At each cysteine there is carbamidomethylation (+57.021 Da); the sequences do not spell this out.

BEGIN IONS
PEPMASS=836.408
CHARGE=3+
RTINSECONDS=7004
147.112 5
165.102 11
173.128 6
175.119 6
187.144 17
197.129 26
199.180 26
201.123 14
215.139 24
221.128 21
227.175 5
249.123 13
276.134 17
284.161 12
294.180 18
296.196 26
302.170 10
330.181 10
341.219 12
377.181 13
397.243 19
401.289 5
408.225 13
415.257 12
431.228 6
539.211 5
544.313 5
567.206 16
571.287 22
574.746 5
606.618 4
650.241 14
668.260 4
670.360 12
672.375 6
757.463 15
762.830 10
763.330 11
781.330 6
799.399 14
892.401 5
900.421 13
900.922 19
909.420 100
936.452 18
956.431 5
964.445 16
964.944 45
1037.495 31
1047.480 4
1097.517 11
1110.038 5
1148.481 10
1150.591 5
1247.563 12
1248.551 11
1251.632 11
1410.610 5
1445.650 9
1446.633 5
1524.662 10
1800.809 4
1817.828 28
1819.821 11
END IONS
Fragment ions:
147.112 y(1)
173.128 int. TV-CO
187.144 a(2)
197.129 b(2)-H2O
201.123 int. TV
215.139 b(2)
221.128 int. TF-CO
249.123 int. TF
276.134 int. FQ
284.161 int. TVT-H2O
294.180 y(2)
296.196 b(3)-H2O
302.170 int. TVT
377.181 int. TFQ
397.243 b(4)-H2O
408.225 y(3)
415.257 b(4)
544.313 b(5)-H2O
567.206 int. PEN[Ammonia-loss]GGE
571.287 y(4)
670.360 y(5)
672.375 b(6)-H2O
799.399 y(6)
900.421 y(16)-H2O 2+
900.922 y(16)-H2O 2+ 13C
909.420 y(16) 2+
936.452 y(7)
964.445 y(17)-H2O 2+
964.944 y(17)-NH3 2+
1037.495 y(8)
1097.517 y(19) 2+
1150.591 y(9)
1251.632 y(10)
1800.809 y(16)-NH3
1817.828 y(16)
Proposed peptides: {"LTVTFQPEN[Ammonia-loss]GGETITHEVYNFK": "fair, 70%"}

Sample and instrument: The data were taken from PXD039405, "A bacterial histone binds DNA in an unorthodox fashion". Recorded for this sample: organism: Bdellovibrio bacteriovorus; material: cells; extract: whole cell extract; method: Q Exactive, HCD, 120 min gradient. For digestion, trypsin was used. Fragmentation: HCD.